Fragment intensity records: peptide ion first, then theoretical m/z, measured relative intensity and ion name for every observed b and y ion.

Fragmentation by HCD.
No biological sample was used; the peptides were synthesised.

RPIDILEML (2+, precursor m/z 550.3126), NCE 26
> 132.102 38 [y(1)+]
> 263.142 30 [y(2)+]
> 354.724 8 [b(6)++]
> 419.245 17 [b(7)++]
> 595.356 15 [b(5)+]
> 708.440 25 [b(6)+]
> 837.483 100 [b(7)+]
> 968.523 31 [b(8)+]

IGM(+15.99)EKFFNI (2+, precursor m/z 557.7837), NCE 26
> 132.102 33 [y(1)+]
> 171.113 23 [b(2)+]
> 246.145 51 [y(2)+]
> 318.148 15 [b(3)+]
> 361.681 1 [b(6)++]
> 393.213 8 [y(3)+]
> 435.215 5 [b(7)++]
> 447.191 15 [b(4)+]
> 472.731 21 [y(7)++]
> 492.236 45 [b(8)++]
> 501.242 13 [y(8)++]
> 540.282 5 [y(4)+]
> 575.286 10 [b(5)+]
> 668.377 15 [y(5)+]
> 722.354 23 [b(6)+]
> 797.419 29 [y(6)+]
> 869.423 61 [b(7)+]
> 944.455 24 [y(7)+]
> 983.466 58 [b(8)+]
> 1001.476 100 [y(8)+]

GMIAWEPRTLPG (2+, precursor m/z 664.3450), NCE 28
> 173.092 90 [y(2)+]
> 189.069 34 [b(2)+]
> 286.176 2 [y(3)+]
> 302.153 60 [b(3)+]
> 373.190 22 [b(4)+]
> 478.253 3 [y(8)++]
> 513.772 1 [y(9)++]
> 521.761 1 [b(9)++]
> 543.325 2 [y(5)+]
> 559.270 6 [b(5)+]
> 570.314 1 [y(10)++]
> 578.303 1 [b(10)++]
> 635.834 1 [y(11)++]
> 640.378 100 [y(6)+]
> 688.312 4 [b(6)+]
> 769.420 46 [y(7)+]
> 941.466 2 [b(8)+]
> 955.500 81 [y(8)+]
> 1026.537 63 [y(9)+]
> 1042.514 7 [b(9)+]
> 1139.621 8 [y(10)+]
> 1155.598 37 [b(10)+]

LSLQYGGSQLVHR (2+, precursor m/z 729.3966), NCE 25
> 175.119 32 [y(1)+]
> 201.123 34 [b(2)+]
> 312.178 31 [y(2)+]
> 314.207 6 [b(3)+]
> 411.246 19 [y(3)+]
> 442.266 25 [b(4)+]
> 508.767 11 [y(9)++]
> 524.330 6 [y(4)+]
> 572.797 32 [y(10)++]
> 605.329 21 [b(5)+]
> 629.339 79 [y(11)++]
> 662.351 16 [b(6)+]
> 672.855 40 [y(12)++]
> 796.442 24 [y(7)+]
> 853.464 100 [y(8)+]
> 1016.527 97 [y(9)+]
> 1144.586 24 [y(10)+]